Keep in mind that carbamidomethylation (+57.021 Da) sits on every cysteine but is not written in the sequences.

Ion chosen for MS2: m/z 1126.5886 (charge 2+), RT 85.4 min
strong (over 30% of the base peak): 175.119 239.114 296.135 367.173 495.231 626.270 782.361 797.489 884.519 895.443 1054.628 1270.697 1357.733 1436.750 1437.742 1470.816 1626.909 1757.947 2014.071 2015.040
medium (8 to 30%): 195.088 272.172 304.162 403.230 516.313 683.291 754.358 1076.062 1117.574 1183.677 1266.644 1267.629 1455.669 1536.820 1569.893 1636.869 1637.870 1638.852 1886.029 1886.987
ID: THGAQMGVISSEGLSPLALVER (0.99)
Elemental formula: C96H162N28O32S
Precursor error: -0.2 ppm
Explained intensity: 78%
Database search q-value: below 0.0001
Protein match: Carbamoyl phosphate synthase small chain (carA, Q1D6L7)
Position in protein: 124-145
Measured neutral mass: 2251.163 Da
Fragment annotation:
175.119 → y1
195.088 → int. HG
239.114 → b2
296.135 → b3
304.162 → y2
367.173 → b4
403.230 → y3
495.231 → b5
516.313 → y4
626.270 → b6
683.291 → b7
782.361 → b8
797.489 → y7
884.519 → y8
895.443 → b9
1054.628 → y10
1076.062 → y21^2
1117.574 → precursor-18^2
1183.677 → y11
1270.697 → y12
1357.733 → y13
1470.816 → y14
1569.893 → y15
1626.909 → y16
1757.947 → y17
2014.071 → y20

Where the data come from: Organism of origin: Myxococcus xanthus DK 1622. The study asks how PilY1 and four minor pilins contribute to type IVa pilus extension in Myxococcus xanthus. Label-free proteomics was used on whole-cell extracts of cells grown on CTT agar and on pull-downs of tagged PilY1.3 or PilW3 against tagged GFP controls, to find interaction partners within the pilus machine. Sample details: strain: DK1622 derivative. Proteolysis: trypsin. Measurements were performed with Q Exactive as the instrument.